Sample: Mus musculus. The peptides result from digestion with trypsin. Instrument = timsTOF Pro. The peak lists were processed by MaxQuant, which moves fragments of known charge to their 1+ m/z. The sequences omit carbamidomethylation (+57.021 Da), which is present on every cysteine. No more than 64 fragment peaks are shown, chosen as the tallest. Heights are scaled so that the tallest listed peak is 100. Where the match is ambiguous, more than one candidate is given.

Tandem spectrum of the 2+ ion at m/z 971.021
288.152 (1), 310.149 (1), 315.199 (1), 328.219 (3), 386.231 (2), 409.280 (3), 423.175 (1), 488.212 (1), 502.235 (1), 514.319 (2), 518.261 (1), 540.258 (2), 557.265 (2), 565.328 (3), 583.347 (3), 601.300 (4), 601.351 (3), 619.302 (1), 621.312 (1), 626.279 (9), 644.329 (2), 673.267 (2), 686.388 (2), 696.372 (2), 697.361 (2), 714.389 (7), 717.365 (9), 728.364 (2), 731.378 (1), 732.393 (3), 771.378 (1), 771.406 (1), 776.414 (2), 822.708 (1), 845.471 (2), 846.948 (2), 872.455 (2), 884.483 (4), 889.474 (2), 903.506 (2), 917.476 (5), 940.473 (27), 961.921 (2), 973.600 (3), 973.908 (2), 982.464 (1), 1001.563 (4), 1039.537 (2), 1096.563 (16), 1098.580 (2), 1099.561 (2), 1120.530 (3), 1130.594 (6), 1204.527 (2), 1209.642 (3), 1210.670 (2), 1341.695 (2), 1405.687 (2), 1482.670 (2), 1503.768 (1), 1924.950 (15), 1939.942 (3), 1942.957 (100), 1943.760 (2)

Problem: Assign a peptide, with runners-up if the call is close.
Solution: IITVSSMLGVPAQEEAPAK
Conf.: secure, 99%

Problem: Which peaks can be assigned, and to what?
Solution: 288.152 int. TVS | 315.199 y3 | 328.219 b3 | 386.231 y4 | 409.280 b4-H2O | 514.319 b5 | 583.347 b6-H2O | 601.351 b6 | 626.279 int. PAQEEA | 644.329 y6 | 714.389 b7-H2O | 732.393 b7 | 845.471 b8 | 884.483 b9-H2O | 940.473 y9 | 1001.563 b10 | 1039.537 y10 | 1096.563 y11 | 1209.642 y12

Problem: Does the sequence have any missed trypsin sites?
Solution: There are none.

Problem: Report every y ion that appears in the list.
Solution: y3, y4, y6, y9, y10, y11 and y12.